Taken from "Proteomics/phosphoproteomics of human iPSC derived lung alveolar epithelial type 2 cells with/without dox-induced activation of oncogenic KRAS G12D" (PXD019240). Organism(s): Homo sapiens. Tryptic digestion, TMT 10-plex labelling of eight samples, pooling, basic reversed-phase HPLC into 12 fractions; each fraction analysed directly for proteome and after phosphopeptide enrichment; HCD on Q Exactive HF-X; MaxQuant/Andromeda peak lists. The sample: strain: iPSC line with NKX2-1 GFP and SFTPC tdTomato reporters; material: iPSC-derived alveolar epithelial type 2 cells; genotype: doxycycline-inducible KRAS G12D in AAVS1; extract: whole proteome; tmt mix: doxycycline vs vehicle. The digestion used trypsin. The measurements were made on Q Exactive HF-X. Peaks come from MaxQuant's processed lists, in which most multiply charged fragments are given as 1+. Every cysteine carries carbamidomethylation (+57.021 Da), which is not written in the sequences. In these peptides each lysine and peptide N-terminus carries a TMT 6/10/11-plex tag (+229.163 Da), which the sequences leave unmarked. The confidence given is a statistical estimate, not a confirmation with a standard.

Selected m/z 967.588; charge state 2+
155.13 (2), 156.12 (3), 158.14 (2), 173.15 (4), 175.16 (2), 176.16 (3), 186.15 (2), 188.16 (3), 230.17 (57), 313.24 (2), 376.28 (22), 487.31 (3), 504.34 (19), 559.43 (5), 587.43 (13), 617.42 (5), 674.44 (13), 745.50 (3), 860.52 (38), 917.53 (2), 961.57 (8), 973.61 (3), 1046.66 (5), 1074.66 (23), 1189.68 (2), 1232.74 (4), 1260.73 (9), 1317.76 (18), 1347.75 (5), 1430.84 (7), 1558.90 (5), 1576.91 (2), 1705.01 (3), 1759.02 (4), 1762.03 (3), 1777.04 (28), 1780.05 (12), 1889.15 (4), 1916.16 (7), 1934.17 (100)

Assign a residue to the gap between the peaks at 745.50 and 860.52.
The match is aspartate (D): gap 115.02, residue mass 115.03.

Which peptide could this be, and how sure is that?
KSADTLWGIQK (99%)

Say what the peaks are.
cleaved tag (230.17), y1 (376.28), y6^2+ (487.31), y2 (504.34), a1 (559.43), b1 (587.43), y3 (617.42), y4 (674.44), b3 (745.50), b4 (860.52), b5 (961.57), y6 (973.61), a6 (1046.66), b6 (1074.66), y8 (1189.68), a7 (1232.74), b7 (1260.73), b8 (1317.76), y10 (1347.75), b9 (1430.84), b10 (1558.90), p (1934.17)

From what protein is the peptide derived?
L-lactate dehydrogenase A chain (LDHA, P00338), residues 318 to 328.

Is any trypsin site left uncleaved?
Yes, 1: after K1.